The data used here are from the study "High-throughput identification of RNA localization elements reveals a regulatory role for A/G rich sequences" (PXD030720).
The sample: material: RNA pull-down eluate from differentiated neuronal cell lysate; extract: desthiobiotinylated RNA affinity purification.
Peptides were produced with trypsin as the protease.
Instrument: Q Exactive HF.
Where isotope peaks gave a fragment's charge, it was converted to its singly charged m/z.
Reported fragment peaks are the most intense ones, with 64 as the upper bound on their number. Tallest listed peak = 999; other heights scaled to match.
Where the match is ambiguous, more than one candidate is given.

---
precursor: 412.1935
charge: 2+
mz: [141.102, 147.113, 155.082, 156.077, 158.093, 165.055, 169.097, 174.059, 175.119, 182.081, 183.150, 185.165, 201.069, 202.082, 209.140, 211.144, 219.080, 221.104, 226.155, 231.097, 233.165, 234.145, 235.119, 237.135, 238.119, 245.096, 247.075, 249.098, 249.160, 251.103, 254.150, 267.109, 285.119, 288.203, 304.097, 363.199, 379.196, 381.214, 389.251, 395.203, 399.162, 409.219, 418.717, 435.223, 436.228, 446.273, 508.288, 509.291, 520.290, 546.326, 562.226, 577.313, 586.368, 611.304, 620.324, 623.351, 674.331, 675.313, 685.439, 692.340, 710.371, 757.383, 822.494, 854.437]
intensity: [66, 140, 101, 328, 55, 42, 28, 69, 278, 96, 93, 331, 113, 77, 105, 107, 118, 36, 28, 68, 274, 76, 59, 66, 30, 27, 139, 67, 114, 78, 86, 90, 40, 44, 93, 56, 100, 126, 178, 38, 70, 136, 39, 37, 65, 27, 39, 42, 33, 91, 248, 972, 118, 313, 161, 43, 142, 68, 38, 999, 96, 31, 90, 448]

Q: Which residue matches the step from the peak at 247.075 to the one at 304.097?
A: That is a gap of 57.022, so it matches glycine (G) (residue mass 57.021).

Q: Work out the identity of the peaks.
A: 158.093 [y1-17]; 175.119 [y1]; 219.080 [a2]; 247.075 [b2]; 288.203 [y2]; 304.097 [b3]; 389.251 [y3]; 520.290 [y4]; 577.313 [y5]; 674.331 [y6-18]; 675.313 [y6-17]; 692.340 [y6]

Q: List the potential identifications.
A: MDGMTIR
Confidence: 0.99